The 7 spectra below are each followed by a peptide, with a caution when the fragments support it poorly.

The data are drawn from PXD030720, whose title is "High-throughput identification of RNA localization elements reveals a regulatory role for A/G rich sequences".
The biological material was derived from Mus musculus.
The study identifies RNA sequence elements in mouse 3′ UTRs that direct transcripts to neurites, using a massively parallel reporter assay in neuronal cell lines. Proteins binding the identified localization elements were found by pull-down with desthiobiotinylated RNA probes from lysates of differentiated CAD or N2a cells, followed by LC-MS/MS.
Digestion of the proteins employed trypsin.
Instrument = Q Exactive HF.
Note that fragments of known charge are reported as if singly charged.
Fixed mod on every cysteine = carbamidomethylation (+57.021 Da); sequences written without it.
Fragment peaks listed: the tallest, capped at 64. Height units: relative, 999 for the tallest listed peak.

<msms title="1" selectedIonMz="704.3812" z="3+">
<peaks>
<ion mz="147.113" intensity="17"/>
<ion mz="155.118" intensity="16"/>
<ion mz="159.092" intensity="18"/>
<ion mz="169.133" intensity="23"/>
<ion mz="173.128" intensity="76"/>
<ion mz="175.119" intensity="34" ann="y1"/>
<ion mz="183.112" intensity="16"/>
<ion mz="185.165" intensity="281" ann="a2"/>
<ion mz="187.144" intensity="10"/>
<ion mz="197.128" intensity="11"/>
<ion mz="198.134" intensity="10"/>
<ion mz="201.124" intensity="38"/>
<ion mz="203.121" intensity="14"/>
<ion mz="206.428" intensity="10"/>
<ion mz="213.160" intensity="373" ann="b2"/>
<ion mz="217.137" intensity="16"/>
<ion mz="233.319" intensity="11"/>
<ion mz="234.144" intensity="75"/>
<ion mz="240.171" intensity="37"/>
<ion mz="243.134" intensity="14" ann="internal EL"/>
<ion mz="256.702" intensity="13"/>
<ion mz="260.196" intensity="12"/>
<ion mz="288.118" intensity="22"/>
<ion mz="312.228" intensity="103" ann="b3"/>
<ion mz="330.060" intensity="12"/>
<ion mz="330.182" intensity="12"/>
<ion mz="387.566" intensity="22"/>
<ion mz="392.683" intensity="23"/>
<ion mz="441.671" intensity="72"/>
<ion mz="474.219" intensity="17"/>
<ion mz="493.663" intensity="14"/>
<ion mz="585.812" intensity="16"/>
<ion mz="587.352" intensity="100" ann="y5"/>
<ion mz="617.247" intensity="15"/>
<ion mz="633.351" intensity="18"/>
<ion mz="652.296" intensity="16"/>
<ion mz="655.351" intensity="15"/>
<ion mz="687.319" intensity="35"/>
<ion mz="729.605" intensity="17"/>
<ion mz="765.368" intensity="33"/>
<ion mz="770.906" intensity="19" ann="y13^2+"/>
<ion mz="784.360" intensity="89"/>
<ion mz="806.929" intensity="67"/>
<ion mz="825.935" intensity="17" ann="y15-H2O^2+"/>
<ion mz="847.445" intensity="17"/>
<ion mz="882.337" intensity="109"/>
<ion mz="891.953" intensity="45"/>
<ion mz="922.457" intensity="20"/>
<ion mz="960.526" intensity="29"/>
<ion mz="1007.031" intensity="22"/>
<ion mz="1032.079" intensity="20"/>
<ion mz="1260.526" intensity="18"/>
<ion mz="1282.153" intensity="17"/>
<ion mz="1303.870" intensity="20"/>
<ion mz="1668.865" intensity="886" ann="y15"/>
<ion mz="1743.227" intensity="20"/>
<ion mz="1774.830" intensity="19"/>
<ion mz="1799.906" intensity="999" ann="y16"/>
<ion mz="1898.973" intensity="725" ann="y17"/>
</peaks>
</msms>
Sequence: VLVMGATNRPQELDEAVLR
Certainty: 0.90
Alternative assignments: none close
Modified residues: none
Molecular formula: C90H155N27O29S
Order not shown by the fragments: V1-L2, G5-A6, T7-D14, E15-L18

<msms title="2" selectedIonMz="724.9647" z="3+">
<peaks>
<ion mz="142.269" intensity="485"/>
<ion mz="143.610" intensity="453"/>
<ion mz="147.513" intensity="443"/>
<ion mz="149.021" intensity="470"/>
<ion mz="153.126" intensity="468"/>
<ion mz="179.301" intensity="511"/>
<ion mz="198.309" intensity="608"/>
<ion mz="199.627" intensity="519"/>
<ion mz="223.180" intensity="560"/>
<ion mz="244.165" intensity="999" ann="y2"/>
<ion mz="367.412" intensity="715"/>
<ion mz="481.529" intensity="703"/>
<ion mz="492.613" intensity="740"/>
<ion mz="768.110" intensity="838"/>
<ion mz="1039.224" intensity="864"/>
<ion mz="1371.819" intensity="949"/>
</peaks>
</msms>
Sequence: [-17.0265]-QKANEEDEQEEGGDGASGDPK
Certainty: 0.60
Alternative assignments: something else, probability 0.40

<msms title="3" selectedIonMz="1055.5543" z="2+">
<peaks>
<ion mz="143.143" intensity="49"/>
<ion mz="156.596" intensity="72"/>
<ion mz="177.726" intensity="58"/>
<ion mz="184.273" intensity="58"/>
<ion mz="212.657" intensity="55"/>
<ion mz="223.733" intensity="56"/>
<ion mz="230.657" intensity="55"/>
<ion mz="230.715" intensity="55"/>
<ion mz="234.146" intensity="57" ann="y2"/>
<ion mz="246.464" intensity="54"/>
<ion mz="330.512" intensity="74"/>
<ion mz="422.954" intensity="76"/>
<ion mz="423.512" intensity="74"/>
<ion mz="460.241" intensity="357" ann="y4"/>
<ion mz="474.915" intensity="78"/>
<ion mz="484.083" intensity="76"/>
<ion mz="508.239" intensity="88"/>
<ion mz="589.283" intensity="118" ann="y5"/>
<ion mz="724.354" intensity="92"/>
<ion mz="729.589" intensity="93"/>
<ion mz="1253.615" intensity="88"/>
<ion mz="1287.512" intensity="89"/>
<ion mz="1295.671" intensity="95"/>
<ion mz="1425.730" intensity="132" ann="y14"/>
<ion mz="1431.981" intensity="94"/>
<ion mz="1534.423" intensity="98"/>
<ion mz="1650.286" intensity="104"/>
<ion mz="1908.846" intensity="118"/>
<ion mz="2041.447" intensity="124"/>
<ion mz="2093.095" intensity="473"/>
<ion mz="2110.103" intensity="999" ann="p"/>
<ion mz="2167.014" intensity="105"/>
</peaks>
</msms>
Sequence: EKLSQVNGATPVSPIEPESK
Certainty: 0.60
Alternative assignments: something else, probability 0.40

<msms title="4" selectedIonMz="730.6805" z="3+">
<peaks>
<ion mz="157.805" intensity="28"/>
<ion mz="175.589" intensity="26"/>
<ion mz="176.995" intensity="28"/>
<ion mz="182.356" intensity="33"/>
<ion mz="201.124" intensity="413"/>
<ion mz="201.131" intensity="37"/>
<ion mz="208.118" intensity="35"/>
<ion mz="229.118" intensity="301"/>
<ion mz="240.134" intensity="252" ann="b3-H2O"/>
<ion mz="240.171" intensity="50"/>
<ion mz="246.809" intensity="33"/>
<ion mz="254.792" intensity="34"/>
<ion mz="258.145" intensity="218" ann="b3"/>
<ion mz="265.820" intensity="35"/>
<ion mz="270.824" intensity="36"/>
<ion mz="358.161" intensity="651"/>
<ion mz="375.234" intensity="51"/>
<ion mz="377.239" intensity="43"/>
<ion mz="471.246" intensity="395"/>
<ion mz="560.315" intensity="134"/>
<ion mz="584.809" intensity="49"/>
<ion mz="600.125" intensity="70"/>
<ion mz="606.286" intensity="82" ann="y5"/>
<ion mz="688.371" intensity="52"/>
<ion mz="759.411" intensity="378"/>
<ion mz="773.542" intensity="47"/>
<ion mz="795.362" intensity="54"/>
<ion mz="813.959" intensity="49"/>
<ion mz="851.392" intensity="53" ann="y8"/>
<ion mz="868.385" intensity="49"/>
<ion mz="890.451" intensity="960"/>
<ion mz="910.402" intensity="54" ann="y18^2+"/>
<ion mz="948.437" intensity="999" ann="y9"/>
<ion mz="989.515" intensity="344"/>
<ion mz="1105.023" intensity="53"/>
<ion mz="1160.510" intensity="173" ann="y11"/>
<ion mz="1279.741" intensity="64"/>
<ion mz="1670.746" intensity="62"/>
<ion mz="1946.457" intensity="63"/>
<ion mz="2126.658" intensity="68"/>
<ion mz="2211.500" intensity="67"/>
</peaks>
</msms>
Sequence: GSLIPEGATGFPDPGSTSENTR
Certainty: 0.90
Alternative assignments: none close
Modified residues: none
Molecular formula: C92H144N26O36
Order not shown by the fragments: G1-L3, P5-F11, P12-D13, G15-T17, S18-R22

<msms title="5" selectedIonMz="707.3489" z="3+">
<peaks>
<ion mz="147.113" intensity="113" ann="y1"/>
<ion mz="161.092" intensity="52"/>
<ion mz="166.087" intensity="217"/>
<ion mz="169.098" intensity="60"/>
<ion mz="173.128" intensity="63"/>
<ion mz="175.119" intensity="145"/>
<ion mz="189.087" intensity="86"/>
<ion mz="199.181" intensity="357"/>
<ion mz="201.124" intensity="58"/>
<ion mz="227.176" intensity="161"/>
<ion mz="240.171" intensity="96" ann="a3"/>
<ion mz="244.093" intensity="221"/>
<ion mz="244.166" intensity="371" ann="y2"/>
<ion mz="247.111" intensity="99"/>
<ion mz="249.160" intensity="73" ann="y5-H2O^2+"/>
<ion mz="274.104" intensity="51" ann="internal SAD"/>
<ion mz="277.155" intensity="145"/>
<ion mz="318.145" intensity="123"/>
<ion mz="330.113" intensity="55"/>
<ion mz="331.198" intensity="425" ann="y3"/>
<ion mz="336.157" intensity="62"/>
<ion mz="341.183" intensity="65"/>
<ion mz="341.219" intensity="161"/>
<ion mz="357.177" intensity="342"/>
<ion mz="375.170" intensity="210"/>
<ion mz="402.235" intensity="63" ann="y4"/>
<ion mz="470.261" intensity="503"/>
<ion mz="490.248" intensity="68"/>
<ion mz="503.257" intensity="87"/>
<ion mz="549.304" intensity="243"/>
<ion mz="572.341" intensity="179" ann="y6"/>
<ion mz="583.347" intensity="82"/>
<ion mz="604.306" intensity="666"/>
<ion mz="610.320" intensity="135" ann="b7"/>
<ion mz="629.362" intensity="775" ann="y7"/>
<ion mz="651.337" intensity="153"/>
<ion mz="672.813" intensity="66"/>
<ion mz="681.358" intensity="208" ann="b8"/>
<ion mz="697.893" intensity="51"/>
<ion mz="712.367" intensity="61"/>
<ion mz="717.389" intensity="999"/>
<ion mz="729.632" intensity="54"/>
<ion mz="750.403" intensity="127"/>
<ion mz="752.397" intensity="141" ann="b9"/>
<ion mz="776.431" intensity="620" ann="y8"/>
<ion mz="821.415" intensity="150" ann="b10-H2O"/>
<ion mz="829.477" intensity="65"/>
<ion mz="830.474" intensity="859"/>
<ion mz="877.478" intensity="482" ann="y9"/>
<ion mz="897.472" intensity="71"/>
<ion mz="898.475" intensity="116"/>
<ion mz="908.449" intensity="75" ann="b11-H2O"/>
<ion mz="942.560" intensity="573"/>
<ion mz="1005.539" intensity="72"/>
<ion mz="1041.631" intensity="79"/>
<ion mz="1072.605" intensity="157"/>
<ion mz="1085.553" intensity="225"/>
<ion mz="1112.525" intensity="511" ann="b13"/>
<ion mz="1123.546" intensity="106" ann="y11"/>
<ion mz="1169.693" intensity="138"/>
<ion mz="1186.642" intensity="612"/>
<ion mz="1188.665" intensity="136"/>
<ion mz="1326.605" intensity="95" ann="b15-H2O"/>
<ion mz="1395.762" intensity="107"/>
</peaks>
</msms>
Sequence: IPGSPSAAASSADMTFGGLASPK
Certainty: 0.99
Alternative assignments: none close
Modified residues: none
Molecular formula: C91H146N24O32S
Order not shown by the fragments: I1-A7, S10-A12, G18-L19

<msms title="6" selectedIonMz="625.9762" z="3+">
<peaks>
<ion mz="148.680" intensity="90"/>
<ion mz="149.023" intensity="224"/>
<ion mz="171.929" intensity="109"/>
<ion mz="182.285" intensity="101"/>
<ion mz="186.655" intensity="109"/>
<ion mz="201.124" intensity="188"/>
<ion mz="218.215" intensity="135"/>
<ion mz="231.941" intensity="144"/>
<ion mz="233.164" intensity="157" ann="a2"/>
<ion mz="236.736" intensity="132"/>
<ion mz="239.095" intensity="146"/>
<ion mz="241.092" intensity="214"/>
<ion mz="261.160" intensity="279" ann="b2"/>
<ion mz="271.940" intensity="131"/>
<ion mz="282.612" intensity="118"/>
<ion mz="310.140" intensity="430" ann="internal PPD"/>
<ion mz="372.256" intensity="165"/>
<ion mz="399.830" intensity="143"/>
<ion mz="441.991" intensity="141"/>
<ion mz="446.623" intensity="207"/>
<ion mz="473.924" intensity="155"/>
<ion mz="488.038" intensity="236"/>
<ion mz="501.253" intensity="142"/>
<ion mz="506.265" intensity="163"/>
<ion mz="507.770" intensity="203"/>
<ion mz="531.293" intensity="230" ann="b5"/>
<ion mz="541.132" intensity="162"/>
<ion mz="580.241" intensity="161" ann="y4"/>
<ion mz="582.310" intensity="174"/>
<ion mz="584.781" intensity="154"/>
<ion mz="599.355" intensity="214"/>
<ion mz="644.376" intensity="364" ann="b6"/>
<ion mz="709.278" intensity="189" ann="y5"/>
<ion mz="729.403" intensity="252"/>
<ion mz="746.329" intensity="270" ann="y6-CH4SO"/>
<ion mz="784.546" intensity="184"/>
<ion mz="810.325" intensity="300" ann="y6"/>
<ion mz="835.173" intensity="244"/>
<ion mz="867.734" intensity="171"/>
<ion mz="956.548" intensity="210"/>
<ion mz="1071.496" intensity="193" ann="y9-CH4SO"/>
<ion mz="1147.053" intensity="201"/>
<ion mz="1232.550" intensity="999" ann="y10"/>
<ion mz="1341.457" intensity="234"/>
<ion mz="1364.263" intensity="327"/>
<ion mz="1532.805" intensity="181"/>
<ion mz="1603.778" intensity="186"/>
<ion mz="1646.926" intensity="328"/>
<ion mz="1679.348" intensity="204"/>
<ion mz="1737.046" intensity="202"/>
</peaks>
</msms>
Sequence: LFVGNLPPDITEEEM[+15.9949]R
Certainty: 0.90
Alternative assignments: none close
Modified residues: oxidation on M15
Molecular formula: C82H130N20O28S
Order not shown by the fragments: L1-F2, V3-N5, P7-I10, E13-R16

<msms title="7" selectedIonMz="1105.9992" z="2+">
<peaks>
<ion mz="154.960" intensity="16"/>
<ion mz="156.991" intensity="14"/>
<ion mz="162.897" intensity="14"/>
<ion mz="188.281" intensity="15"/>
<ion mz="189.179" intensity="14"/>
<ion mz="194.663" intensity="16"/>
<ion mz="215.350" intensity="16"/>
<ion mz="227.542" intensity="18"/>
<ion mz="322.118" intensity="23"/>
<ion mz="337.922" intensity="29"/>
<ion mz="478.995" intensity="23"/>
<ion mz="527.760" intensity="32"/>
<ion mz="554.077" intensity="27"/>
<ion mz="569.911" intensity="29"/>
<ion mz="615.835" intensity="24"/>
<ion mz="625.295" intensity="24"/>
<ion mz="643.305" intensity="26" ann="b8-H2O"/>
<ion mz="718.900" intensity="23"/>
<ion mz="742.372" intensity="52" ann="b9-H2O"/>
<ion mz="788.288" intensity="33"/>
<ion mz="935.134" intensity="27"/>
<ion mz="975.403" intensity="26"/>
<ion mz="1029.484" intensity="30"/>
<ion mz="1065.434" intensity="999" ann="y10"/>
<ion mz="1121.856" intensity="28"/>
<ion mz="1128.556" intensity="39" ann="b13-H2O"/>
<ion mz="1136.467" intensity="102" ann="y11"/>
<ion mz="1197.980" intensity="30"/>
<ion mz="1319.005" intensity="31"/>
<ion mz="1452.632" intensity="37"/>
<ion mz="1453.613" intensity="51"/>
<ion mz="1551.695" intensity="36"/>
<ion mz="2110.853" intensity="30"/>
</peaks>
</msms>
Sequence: VSGSATGTVSDLAPGQSGMDDMK
Certainty: 0.60
Alternative assignments: something else, probability 0.40